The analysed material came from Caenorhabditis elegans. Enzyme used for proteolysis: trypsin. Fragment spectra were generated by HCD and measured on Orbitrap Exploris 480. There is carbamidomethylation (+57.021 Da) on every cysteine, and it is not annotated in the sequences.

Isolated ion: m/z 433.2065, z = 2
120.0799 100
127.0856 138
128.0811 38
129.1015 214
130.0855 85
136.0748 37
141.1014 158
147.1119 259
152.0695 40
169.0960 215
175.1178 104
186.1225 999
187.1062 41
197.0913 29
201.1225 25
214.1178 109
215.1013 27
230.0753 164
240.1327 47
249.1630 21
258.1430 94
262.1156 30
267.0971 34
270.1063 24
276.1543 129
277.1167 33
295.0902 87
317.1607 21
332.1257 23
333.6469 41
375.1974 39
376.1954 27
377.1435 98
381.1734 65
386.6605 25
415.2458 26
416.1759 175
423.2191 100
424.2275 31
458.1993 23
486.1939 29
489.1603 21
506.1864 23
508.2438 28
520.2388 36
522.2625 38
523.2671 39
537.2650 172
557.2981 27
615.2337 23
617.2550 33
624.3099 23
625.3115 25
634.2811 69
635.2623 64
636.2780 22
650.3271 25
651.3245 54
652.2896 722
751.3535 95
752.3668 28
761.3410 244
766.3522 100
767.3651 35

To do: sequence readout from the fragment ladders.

Neutral mass 864.398 Da (precursor m/z 433.2065, 2+).

The y ions, taken from the C-terminus, build up from water plus a proton (19.018):
y1 147.1119: +128.0941 = K
y2 276.1543: +129.0424 = E
y3 423.2191: +147.0648 = F
y4 537.2650: +114.0459 = N
y5 652.2896: +115.0246 = D
y6 751.3535: +99.0639 = V
Delta (MH+ - last y): 114.05 = N

Sequence matched: NVDNFEK (theoretical mass 864.398 Da).

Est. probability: 99%
Annotation:
120.0799: F immonium
129.1015: y1-H2O
130.0855: y1-NH3
147.1119: y1
186.1225: a2
187.1062: internal VD-CO
197.0913: b2-NH3
214.1178: b2
215.1013: internal VD
230.0753: internal DN
258.1430: y2-H2O
262.1156: internal NF
276.1543: y2
277.1167: internal FE
377.1435: internal DNF
423.2191: y3
506.1864: internal DNFE
520.2388: y4-NH3
537.2650: y4
634.2811: y5-H2O
635.2623: y5-NH3
652.2896: y5
751.3535: y6